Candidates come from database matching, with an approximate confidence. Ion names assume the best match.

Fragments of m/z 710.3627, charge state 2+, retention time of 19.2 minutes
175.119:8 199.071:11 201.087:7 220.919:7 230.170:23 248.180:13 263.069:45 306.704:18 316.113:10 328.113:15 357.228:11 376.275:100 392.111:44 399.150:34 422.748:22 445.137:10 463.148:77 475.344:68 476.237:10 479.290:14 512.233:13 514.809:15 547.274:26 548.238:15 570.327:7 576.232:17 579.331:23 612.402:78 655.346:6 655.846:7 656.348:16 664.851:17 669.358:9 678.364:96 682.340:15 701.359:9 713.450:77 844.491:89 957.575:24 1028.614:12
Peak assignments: 199.071 b2-CH4SO; 201.087 internal-EA; 230.170 tag ion; 263.069 b2; 316.113 internal-DEA; 328.113 b3-CH4SO; 376.275 y1; 392.111 b3; 399.150 b4-CH4SO; 422.748 y5++; 445.137 b4-H2O; 463.148 b4; 475.344 y2; 479.290 y6++; 512.233 b5-CH4SO; 514.809 y7++; 548.238 a5; 570.327 y8-H2O++; 576.232 b5; 579.331 y8++; 612.402 y3; 678.364 precursor-CH4SO++; 701.359 precursor-H2O++; 713.450 y4; 844.491 y5; 957.575 y6; 1028.614 y7
Top candidate: M[+15.9949]DEAIMTHVK[+229.1629]
How sure: 99%
Molecular formula: C57[13C]4H103N14[15N]O19S2; Calculated monoisotopic mass: 1418.7101 Da; From protein: Cell shape-determining protein MreB (mreB, A0A6P1ZK34); Location: 195-204; Residues whose order the peaks leave open: M1-D2

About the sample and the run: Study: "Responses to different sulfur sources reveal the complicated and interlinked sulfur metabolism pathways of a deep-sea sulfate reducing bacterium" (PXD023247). The origin of the sample is Oceanidesulfovibrio marinus. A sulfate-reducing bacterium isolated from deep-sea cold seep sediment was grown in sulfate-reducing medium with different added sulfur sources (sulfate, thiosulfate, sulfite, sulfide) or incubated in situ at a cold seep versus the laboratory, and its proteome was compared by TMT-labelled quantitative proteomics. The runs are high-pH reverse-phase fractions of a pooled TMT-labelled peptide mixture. Sample conditions: run type: fraction series; strain: CS1; material: cells. The protease here was trypsin. The instrument was Q Exactive Plus, and the fragmentation method was HCD.